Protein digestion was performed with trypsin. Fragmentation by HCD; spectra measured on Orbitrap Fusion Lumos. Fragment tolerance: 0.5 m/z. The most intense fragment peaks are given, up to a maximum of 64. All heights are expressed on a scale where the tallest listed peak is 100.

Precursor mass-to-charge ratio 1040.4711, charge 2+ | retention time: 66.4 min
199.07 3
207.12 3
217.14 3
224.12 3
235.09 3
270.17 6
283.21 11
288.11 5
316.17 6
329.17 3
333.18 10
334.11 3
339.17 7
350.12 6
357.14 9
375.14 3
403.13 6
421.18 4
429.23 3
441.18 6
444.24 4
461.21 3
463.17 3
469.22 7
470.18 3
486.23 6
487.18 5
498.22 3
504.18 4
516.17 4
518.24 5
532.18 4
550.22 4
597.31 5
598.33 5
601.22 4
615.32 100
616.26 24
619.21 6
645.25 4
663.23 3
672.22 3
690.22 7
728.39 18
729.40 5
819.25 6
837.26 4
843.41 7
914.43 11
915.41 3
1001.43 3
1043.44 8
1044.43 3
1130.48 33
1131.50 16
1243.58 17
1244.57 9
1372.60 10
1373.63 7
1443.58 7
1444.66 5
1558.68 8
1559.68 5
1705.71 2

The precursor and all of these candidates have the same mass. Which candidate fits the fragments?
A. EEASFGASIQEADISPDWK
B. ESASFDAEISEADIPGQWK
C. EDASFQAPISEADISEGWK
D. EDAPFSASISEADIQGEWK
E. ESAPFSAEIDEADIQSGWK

ESASFDAEISEADIPGQWK, choice B. b and y ions matched to peaks: 1 for A, 18 for B, 5 for C, 2 for D and 7 for E.

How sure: strong
Fragment matches: 199.07: b2-H2O, 217.14: b2, 270.17: b3-H2O, 288.11: b3, 316.17: y2-NH3, 333.18: y2, 357.14: b4-H2O, 375.14: b4, 444.24: y3-NH3, 461.21: y3, 504.18: b5-H2O, 518.24: y4, 597.31: y5-H2O, 598.33: y5-NH3, 615.32: y5, 616.26: y5 iso1, 619.21: b6-H2O, 690.22: b7-H2O, 728.39: y6, 729.40: y6 iso1, 819.25: b8-H2O, 837.26: b8, 843.41: y7, 914.43: y8, 915.41: y8 iso1, 1043.44: y9, 1044.43: y9 iso1, 1130.48: y10, 1131.50: y10 iso1, 1243.58: y11, 1244.57: y11 iso1, 1372.60: y12, 1373.63: y12 iso1, 1443.58: y13, 1444.66: y13 iso1, 1558.68: y14, 1559.68: y14 iso1, 1705.71: y15